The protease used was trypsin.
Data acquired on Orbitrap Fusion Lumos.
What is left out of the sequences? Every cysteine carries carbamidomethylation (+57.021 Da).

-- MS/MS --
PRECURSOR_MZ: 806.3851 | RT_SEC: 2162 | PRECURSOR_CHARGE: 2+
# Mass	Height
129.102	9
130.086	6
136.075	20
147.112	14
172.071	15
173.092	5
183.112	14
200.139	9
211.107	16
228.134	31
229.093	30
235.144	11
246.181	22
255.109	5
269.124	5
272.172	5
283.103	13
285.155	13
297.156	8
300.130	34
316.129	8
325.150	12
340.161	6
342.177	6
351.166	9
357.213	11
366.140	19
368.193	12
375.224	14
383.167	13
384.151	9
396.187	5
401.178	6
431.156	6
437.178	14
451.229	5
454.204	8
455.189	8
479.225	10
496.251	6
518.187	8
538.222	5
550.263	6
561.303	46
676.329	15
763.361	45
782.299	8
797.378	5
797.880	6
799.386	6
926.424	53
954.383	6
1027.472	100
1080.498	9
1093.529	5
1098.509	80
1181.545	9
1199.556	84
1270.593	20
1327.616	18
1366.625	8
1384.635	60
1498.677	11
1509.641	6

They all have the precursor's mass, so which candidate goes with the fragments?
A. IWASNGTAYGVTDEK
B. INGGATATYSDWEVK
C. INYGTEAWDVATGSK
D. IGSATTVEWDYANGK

The answer is B, INGGATATYSDWEVK. Matched b and y ion counts: 2 for A, 17 for B, 4 for C and 2 for D.

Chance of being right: 99%
Fragment ions: y1-H2O at 129.10, y1-NH3 at 130.09, Y immonium at 136.08, y1 at 147.11, int(NG) at 172.07, int(AT) at 173.09, a2 at 200.14, b2-NH3 at 211.11, b2 at 228.13, int(NGG) at 229.09, y2 at 246.18, b3 at 285.16, int(NGGA) at 300.13, int(WE) at 316.13, b4-NH3 at 325.15, b4 at 342.18, y3-H2O at 357.21, y3 at 375.22, b5-NH3 at 396.19, int(DWE) at 431.16, b6-H2O at 496.25, int(SDWE) at 518.19, y4 at 561.30, y5 at 676.33, y6 at 763.36, parent-H2O²⁺ at 797.38, parent-NH3²⁺ at 797.88, y7 at 926.42, y8 at 1027.47, y9-H2O at 1080.50, y9 at 1098.51, y10-H2O at 1181.55, y10 at 1199.56, y11 at 1270.59, y12 at 1327.62, y13-H2O at 1366.63, y13 at 1384.64, y14 at 1498.68